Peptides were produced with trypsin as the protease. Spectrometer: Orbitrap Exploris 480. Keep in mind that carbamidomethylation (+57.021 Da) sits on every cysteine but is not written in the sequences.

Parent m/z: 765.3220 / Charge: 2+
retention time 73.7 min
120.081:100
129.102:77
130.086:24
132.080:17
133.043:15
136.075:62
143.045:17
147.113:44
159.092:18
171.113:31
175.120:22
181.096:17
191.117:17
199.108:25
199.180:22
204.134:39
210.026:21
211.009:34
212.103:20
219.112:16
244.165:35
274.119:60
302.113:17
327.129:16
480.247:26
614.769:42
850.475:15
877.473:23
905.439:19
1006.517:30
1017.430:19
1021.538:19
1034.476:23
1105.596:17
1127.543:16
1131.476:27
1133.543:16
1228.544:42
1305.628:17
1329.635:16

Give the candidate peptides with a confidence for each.
#1 DWPNDCYVFEGK - 0.99

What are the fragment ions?
120.08 -> imm F, 129.10 -> y1-H2O, 136.08 -> imm Y, 274.12 -> a2, 147.11 -> y1, 614.77 -> y10 2+, 204.13 -> y2, 1131.48 -> y9, 480.25 -> y4, 130.09 -> y1-NH3, 212.10 -> internal-PN, 1017.43 -> y8, 159.09 -> imm W, 302.11 -> b2, 327.13 -> internal-PND, 133.04 -> imm C(cam)